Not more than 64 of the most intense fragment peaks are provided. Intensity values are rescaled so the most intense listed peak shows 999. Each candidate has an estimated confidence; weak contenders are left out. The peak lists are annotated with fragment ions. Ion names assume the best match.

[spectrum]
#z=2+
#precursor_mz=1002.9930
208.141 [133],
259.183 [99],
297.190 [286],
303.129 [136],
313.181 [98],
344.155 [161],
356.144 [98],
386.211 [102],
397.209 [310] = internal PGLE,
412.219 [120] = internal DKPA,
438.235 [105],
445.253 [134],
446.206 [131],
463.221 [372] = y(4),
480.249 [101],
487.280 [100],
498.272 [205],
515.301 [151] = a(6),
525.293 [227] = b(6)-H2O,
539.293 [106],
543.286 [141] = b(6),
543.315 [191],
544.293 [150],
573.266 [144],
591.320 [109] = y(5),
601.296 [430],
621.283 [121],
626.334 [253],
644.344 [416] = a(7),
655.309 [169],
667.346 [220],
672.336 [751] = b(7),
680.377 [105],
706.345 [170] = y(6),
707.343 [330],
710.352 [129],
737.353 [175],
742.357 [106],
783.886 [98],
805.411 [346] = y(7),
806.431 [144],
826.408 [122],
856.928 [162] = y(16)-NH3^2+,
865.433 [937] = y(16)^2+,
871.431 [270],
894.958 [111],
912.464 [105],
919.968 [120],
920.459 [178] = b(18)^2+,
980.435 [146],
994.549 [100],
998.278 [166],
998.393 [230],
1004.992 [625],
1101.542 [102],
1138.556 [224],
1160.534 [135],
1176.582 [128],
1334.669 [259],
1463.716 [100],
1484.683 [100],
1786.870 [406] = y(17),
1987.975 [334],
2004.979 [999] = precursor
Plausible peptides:
1) AFGPGLEPTGC(cam)IVDKPAEF (very high, 99%)
Modified residues: carbamidomethylation on C11; Monoisotopic mass: 2003.9663 Da; Error: +2.6 ppm; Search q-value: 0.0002; Source protein: Filamin-C (FLNC, Q14315); Protein positions: 672-690

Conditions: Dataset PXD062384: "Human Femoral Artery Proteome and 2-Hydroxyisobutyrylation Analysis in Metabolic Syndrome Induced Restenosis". Sample species: Homo sapiens. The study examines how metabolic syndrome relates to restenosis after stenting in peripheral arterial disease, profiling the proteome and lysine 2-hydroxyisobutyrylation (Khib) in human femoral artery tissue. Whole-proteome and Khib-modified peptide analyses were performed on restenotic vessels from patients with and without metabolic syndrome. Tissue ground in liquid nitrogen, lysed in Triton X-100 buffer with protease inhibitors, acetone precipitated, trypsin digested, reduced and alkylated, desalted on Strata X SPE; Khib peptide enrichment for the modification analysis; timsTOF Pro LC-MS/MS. The enzyme used for digestion was trypsin. Instrument: timsTOF Pro. The peak lists were processed by MaxQuant, which moves fragments of known charge to their 1+ m/z.